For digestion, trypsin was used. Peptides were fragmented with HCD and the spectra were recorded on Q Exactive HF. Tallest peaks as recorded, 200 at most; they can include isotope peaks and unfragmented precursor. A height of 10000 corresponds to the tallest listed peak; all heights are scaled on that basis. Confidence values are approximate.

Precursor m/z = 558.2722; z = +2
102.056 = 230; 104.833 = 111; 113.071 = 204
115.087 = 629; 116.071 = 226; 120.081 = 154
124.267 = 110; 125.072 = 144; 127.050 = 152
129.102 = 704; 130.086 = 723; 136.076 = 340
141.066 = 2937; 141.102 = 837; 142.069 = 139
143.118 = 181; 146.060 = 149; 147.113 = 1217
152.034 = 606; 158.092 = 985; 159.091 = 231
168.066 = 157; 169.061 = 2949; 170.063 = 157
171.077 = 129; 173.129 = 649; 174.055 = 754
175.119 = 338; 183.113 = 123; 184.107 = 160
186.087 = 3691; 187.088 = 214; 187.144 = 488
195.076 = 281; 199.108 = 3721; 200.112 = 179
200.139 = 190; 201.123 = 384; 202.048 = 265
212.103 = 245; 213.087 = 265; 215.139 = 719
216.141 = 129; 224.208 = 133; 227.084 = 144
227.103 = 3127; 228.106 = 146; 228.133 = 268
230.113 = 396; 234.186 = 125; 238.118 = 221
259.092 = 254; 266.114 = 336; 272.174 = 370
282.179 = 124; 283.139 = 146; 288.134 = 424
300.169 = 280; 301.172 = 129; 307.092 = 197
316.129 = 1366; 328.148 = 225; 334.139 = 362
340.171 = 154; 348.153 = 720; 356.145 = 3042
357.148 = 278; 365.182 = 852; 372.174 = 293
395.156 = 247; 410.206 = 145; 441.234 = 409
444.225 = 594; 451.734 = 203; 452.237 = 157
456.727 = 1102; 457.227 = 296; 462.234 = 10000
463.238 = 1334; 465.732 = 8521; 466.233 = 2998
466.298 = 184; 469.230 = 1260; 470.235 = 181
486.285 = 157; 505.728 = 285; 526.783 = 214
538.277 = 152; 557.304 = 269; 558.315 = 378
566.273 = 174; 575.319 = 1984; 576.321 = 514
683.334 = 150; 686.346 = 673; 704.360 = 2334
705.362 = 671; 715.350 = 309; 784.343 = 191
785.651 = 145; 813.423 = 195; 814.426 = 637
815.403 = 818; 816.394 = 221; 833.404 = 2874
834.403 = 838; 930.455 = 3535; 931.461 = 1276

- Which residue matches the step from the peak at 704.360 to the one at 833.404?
  Observed 129.044, residue mass 129.043, matched to glutamate (E).

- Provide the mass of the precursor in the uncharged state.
  Mass (neutral) 1114.530 Da, computed as (m/z − 1.00728) × 2.

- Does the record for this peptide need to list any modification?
  Yes, it carries dioxidation on W8.

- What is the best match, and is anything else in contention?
  ANPEELPW(diox)K
Probability correct: 90%

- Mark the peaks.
    147.113 y1
  365.182 y2
  462.234 y3
  575.319 y4
  704.360 y5
  833.404 y6
  930.455 y7
  465.732 y7++
  186.087 b2
  283.139 b3
  129.102 y1-H2O
  130.086 y1-NH3
  348.153 y2-NH3
  444.225 y3-H2O
  557.304 y4-H2O
  686.346 y5-H2O
  456.727 y7-H2O++
  169.061 b2-NH3
  266.114 b3-NH3
  395.156 b4-NH3
  158.092 a2
  184.107 NP-CO internal
  199.108 PE-CO internal
  212.103 NP internal
  227.103 PE internal
  259.092 EE internal
  288.134 PW(diox)-CO internal
  316.129 PW(diox) internal
  356.145 PEE internal
  372.174 EEL internal
  469.230 PEEL internal
  102.056 imm. E
  159.091 imm. W
  170.063 b2-NH3 13C
  200.112 PE-CO internal 13C
  228.106 PE internal 13C
  357.148 PEE internal 13C
  457.227 y7-H2O++ 13C
  463.238 y3 13C
  466.233 y7++ 13C
  470.235 PEEL internal 13C
  576.321 y4 13C
  705.362 y5 13C
  834.403 y6 13C
  931.461 y7 13C

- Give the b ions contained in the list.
  b2 and b3.

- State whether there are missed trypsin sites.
  There are none.